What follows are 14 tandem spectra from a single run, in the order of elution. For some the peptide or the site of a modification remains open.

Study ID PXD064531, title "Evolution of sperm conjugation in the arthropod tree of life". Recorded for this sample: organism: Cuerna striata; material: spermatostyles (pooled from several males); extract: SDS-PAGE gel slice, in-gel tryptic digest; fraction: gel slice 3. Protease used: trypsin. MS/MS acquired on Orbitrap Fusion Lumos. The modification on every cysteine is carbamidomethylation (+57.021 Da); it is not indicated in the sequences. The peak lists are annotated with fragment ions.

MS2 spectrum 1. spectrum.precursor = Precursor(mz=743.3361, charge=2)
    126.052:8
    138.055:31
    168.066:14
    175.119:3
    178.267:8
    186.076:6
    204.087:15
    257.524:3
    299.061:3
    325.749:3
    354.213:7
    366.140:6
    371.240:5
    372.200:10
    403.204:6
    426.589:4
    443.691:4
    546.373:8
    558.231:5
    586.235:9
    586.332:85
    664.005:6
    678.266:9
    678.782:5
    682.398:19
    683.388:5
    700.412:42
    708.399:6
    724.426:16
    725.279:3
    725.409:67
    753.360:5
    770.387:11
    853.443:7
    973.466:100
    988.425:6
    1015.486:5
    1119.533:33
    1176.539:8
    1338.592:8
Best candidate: no confident match

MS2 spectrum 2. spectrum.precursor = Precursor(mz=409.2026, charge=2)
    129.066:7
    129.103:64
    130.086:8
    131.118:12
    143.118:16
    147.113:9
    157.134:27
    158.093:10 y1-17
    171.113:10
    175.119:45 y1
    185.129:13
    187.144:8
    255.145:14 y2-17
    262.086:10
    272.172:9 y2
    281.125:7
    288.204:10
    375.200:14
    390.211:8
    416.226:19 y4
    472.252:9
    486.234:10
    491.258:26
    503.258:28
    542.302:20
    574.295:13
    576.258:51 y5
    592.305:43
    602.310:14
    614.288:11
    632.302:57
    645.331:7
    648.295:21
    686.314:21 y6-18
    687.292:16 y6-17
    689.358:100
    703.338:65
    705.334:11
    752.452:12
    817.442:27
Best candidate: LQCGSPR
Confidence: very likely
Competing matches: nothing close
Modifications: only the fixed ones | Backbone bonds with an ion: 4 of 6 | Protein match: Peptidase S1 domain-containing protein (g.17880, A0A1B6GUX3)
Another precursor seems to contribute: KPTTGTGR [z=2] - y4 390.211; y5 491.258; y6 592.305; y7 689.358

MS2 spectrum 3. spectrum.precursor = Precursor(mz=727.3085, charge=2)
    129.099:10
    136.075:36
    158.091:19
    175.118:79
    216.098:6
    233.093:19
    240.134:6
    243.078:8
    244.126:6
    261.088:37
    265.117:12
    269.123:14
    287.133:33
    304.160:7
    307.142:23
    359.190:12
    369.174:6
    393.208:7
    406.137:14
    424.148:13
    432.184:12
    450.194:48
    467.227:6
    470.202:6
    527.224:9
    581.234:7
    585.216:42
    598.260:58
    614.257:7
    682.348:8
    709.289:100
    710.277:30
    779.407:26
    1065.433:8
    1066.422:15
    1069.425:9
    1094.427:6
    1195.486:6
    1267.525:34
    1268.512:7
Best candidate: no reliable match

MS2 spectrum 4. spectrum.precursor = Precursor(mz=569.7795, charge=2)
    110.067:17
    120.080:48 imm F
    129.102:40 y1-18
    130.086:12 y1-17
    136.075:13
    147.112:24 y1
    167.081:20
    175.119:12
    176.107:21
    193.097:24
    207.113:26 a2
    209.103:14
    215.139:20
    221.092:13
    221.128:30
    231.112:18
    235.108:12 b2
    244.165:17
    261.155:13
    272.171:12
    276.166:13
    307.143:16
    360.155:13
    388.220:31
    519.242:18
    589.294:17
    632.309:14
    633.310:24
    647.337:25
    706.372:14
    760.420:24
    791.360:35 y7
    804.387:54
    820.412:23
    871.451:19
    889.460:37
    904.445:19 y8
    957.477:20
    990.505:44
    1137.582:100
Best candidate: SFLGDSDNRK
Confidence: toss-up
Competing matches: nothing close
Another precursor seems to contribute: FTELKEENK [z=2] - y2 261.155; y4 519.242; y5 647.337; y6 760.420; y7 889.460; y8 990.505

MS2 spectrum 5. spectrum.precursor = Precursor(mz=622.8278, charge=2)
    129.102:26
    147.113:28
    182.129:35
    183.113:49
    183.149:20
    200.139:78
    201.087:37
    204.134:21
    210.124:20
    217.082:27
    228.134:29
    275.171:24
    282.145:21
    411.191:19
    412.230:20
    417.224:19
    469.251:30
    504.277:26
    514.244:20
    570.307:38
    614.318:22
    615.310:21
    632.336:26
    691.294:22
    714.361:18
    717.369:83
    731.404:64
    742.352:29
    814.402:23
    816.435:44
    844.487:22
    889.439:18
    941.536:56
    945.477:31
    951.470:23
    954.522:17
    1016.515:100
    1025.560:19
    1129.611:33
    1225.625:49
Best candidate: not identified

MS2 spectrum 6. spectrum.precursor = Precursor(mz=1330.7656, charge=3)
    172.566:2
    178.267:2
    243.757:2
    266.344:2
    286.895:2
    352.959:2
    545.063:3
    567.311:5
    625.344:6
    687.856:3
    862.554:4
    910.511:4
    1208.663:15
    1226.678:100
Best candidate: unassigned

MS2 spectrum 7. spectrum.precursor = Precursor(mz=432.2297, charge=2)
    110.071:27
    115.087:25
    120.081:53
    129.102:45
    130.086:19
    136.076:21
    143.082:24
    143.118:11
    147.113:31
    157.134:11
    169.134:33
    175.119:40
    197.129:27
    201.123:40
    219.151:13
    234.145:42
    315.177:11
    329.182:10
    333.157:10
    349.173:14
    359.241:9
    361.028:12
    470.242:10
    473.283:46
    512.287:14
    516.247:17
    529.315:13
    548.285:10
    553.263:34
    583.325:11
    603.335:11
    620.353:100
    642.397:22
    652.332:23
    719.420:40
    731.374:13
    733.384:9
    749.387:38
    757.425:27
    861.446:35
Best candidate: no reliable match

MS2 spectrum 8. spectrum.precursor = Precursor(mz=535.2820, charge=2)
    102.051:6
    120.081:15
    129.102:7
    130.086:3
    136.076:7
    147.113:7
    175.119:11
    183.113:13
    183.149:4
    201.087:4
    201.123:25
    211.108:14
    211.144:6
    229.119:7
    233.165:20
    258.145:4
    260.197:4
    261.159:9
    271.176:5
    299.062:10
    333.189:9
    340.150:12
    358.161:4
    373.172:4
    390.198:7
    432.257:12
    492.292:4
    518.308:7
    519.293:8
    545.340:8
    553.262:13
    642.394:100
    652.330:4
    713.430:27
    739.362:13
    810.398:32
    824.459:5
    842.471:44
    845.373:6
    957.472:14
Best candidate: not identified
Seems to contain ions of: EVEAPLVSAR [z=2] - y1 175.119; b2 229.119; y3 333.189; b3 358.161; y4 432.257; y5 545.340; y6 642.394; y7 713.430; y8 842.471

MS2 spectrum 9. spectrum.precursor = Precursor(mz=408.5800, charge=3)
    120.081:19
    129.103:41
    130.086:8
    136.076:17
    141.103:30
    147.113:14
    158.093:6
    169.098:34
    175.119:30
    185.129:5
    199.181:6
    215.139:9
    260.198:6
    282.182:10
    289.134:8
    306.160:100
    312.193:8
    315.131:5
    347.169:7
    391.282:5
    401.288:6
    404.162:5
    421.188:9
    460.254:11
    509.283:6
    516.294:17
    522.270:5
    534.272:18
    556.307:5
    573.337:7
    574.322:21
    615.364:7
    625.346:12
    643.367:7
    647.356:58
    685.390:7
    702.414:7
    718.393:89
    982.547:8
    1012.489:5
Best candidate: unassigned

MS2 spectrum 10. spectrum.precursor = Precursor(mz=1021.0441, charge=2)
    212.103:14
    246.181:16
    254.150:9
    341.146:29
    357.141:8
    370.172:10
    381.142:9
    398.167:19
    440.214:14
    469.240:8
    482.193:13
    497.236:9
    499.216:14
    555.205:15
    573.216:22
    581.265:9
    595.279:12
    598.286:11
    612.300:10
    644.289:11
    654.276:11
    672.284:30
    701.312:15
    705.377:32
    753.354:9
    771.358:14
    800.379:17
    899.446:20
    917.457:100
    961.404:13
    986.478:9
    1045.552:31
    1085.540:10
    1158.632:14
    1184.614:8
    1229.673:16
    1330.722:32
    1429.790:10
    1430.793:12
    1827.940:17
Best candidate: no reliable match

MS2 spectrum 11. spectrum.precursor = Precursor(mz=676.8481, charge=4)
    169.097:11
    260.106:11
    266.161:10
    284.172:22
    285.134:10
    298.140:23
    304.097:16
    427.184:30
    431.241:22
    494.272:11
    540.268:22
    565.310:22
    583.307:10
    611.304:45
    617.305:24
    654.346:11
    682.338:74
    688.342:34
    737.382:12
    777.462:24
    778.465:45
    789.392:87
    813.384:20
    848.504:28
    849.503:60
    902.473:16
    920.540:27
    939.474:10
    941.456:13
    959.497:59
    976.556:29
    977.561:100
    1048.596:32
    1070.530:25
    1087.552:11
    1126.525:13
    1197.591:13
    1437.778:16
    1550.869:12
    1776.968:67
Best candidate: unknown

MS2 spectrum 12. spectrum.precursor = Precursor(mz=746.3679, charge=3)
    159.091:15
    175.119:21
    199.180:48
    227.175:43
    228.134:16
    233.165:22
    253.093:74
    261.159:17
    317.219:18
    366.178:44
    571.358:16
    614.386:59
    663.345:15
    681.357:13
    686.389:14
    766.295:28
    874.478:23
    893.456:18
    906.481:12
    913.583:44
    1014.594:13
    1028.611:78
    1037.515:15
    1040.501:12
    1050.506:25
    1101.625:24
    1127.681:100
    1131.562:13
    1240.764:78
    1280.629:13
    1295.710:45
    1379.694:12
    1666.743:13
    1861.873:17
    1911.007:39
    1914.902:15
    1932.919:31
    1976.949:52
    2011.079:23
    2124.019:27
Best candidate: none found
Seems to contain ions of: DHLVDSAILQILR [z=2] - y1 175.119; b2 253.093; b3 366.178; y8 913.583; y9 1028.611; y10 1127.681; y11 1240.764

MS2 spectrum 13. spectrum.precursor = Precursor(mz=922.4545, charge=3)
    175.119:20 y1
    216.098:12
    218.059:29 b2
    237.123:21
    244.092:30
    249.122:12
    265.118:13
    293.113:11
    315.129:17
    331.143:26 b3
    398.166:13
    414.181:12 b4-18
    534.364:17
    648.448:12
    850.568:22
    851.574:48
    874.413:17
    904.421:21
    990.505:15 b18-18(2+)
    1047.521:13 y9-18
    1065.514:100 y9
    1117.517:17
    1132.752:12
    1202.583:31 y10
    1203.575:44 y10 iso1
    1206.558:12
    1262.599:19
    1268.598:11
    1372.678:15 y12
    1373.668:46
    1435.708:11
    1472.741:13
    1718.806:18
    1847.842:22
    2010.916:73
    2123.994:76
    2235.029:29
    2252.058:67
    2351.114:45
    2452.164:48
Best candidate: CGLTYEILENTVGIHPTVSEEFTR
Confidence: very likely
Competing matches: nothing close
Modifications: only the fixed ones | Backbone bonds with an ion: 6 of 23 | Protein match: Pyridine nucleotide-disulphide oxidoreductase dimerisation domain-containing protein (g.30872, A0A1B6FH36)

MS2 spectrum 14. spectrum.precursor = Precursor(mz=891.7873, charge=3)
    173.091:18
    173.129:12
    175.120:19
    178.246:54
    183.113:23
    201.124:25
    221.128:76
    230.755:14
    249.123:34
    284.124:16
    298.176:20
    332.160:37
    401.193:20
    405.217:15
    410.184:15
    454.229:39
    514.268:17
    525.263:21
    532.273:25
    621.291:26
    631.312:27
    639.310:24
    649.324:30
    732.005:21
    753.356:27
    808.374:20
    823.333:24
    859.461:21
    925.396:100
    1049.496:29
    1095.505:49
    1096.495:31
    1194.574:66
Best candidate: unknown